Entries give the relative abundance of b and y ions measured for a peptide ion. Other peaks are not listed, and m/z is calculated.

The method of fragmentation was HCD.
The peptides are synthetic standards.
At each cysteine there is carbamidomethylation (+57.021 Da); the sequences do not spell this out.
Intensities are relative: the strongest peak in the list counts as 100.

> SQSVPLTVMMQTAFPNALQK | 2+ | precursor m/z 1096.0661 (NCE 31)
670.388 [100] (y6)
216.098 [52] (b2)
1789.934 [47] (y16)
817.457 [34] (y7)
1379.681 [34] (y12)
303.130 [28] (b3)
1248.641 [27] (y11)
989.541 [23] (y9)
1117.600 [17] (y10)
888.494 [16] (y8)
1478.749 [15] (y13)
895.471 [13] (y16²⁺)
1579.797 [12] (y14)
147.113 [11] (y1)
388.255 [10] (y3)
459.293 [8] (y4)
402.198 [6] (b4)
573.336 [6] (y5)
275.171 [5] (y2)
1074.532 [5] (b10)

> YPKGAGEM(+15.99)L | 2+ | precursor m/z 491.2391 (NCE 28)
425.692 [100] (b8²⁺)
703.341 [95] (b7)
409.707 [48] (y8²⁺)
850.376 [46] (b8)
818.408 [45] (y8)
279.137 [34] (y2)
132.102 [25] (y1)
721.355 [24] (y7)
352.174 [21] (b7²⁺)
261.123 [18] (b2)
517.277 [13] (b5)
574.298 [10] (b6)
389.218 [8] (b3)
593.260 [6] (y6)
465.201 [3] (y4)
408.180 [2] (y3)
446.240 [1] (b4)

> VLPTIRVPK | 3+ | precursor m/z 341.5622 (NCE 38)
713.467 [100] (y6)
244.166 [44] (y2)
612.419 [38] (y5)
147.113 [14] (y1)
499.335 [14] (y4)
343.234 [8] (y3)
213.160 [7] (b2)
405.763 [4] (y7²⁺)
810.520 [4] (y7)
357.237 [3] (y6²⁺)

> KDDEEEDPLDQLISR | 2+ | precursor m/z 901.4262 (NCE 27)
941.541 [100] (y8)
861.311 [69] (b7)
616.378 [29] (y5)
1056.568 [22] (y9)
1185.611 [16] (y10)
746.284 [15] (b6)
1186.475 [14] (b10)
359.156 [13] (b3)
262.151 [11] (y2)
1314.654 [11] (y11)
1673.750 [11] (y14)
1558.723 [8] (y13)
244.129 [7] (b2)
375.235 [7] (y3)
488.319 [7] (y4)
1443.696 [7] (y12)
175.119 [6] (y1)
488.199 [6] (b4)
731.405 [6] (y6)
1540.701 [5] (b13)
1071.448 [4] (b9)
1427.617 [3] (b12)

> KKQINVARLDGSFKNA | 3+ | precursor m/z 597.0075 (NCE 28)
793.462 [100] (b14²⁺)
129.102 [67] (b2²⁺)
729.415 [67] (b13²⁺)
204.098 [42] (y2)
766.913 [33] (y14²⁺)
830.960 [25] (y15²⁺)
257.197 [17] (b2)
583.854 [17] (b10²⁺)
655.881 [17] (b12²⁺)
702.883 [17] (y13²⁺)

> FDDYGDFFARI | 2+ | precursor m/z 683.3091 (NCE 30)
263.103 [100] (b2)
768.404 [85] (y6)
1103.516 [79] (y9)
1218.543 [34] (y10)
598.214 [11] (b5)
552.261 [6] (y9²⁺)
988.489 [1] (y8)

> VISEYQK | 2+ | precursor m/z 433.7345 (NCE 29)
654.309 [100] (y5)
438.235 [18] (y3)
767.393 [18] (y6)
147.113 [15] (y1)
213.160 [14] (b2)
275.171 [9] (y2)
567.277 [6] (y4)

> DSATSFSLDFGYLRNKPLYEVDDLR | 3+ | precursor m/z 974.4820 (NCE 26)
288.203 [100] (y2)
1157.097 [76] (y19²⁺)
1274.148 [60] (y21²⁺)
999.526 [50] (y16²⁺)
1230.632 [45] (y20²⁺)
1119.568 [39] (y9)
1057.039 [37] (y17²⁺)
1113.581 [28] (y18²⁺)
1317.622 [25] (b23²⁺)
1324.671 [25] (y22²⁺)
375.151 [19] (b4)
925.992 [19] (y15²⁺)
403.230 [15] (y3)
274.103 [12] (b3)
203.066 [10] (b2)
560.288 [8] (y9²⁺)
759.407 [7] (y12²⁺)
815.949 [7] (y13²⁺)
909.431 [6] (y7)
175.119 [5] (y1)
609.251 [5] (b6)
617.325 [5] (y5)
897.481 [5] (y14²⁺)
924.395 [5] (b9)
1260.108 [5] (b22²⁺)
1360.190 [5] (y23²⁺)
462.183 [4] (b5)
696.284 [4] (b7)
746.368 [4] (y6)
1022.515 [3] (y8)
1361.706 [3] (y11)
1802.871 [3] (b16)
518.257 [2] (y4)
809.368 [2] (b8)
901.939 [2] (b16²⁺)
950.465 [2] (b17²⁺)
624.335 [1] (y10²⁺)
1071.463 [1] (b10)
1153.060 [1] (b20²⁺)
1247.663 [1] (y10)

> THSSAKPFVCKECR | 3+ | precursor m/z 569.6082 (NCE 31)
734.855 [100] (y12²⁺)
239.114 [57] (b2)
1095.507 [42] (y8)
548.257 [22] (y8²⁺)
752.318 [20] (y5)
691.339 [18] (y11²⁺)
335.150 [11] (y2)
612.310 [9] (b6)
851.386 [9] (y6)
326.146 [7] (b3)
592.287 [7] (y4)
464.192 [5] (y3)
558.269 [5] (b10²⁺)
998.455 [5] (y7)
376.663 [4] (y5²⁺)
647.823 [4] (y10²⁺)
175.119 [3] (y1)
426.197 [3] (y6²⁺)
428.719 [3] (b8²⁺)
478.253 [3] (b9²⁺)
355.185 [2] (b7²⁺)
484.215 [2] (b5)
499.731 [2] (y7²⁺)
686.838 [1] (b12²⁺)
856.431 [1] (b8)

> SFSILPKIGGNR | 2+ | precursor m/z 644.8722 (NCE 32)
741.437 [100] (y7)
854.521 [23] (y8)
322.140 [19] (b3)
371.222 [11] (y7²⁺)
1054.637 [11] (y10)
235.108 [9] (b2)
527.822 [9] (y10²⁺)
435.224 [8] (b4)
403.205 [7] (y4)
427.764 [7] (y8²⁺)
516.289 [6] (y5)
644.384 [6] (y6)
967.605 [5] (y9)
484.306 [3] (y9²⁺)
175.119 [2] (y1)
548.308 [2] (b5)
601.356 [2] (y11²⁺)

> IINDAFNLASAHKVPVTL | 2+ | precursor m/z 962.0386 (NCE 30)
429.271 [100] (y4)
1494.806 [38] (b14)
233.150 [36] (y2)
227.175 [31] (b2)
1395.738 [27] (b13)
1022.599 [24] (y10)
456.245 [22] (b4)
747.907 [20] (b14²⁺)
793.493 [17] (y7)
951.562 [17] (y9)
848.954 [16] (y16²⁺)
1249.726 [16] (y12)
656.434 [15] (y6)
845.967 [15] (b16²⁺)
901.478 [15] (b8)
527.282 [13] (b5)
528.339 [13] (y5)
1135.683 [13] (y11)
341.218 [12] (b3)
788.394 [12] (b7)
1267.643 [10] (b12)
734.420 [9] (y14²⁺)
674.351 [8] (b6)
864.530 [8] (y8)
905.497 [8] (y17²⁺)
796.433 [7] (b15²⁺)
1467.832 [7] (y14)
698.901 [5] (y13²⁺)
1696.902 [5] (y16)
698.373 [4] (b13²⁺)
896.491 [4] (b17²⁺)
1582.859 [4] (y15)
972.515 [3] (b9)
332.218 [2] (y3)
791.933 [2] (y15²⁺)
132.102 [1] (y1)

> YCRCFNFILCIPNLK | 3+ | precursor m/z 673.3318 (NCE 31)
471.293 [100] (y4)
857.491 [78] (y7)
744.407 [51] (y6)
1048.413 [35] (b7)
524.710 [32] (b7²⁺)
901.344 [24] (b6)
584.377 [21] (y5)
970.575 [15] (y8)
451.176 [12] (b6²⁺)
1161.497 [12] (b8)
429.249 [7] (y7²⁺)
616.347 [7] (y10²⁺)
787.301 [6] (b5)
147.113 [4] (y1)
260.197 [4] (y2)
374.240 [4] (y3)
581.252 [4] (b8²⁺)
372.707 [3] (y6²⁺)
480.202 [3] (b3)
640.233 [3] (b4)
1274.581 [3] (b9)
324.101 [1] (b2)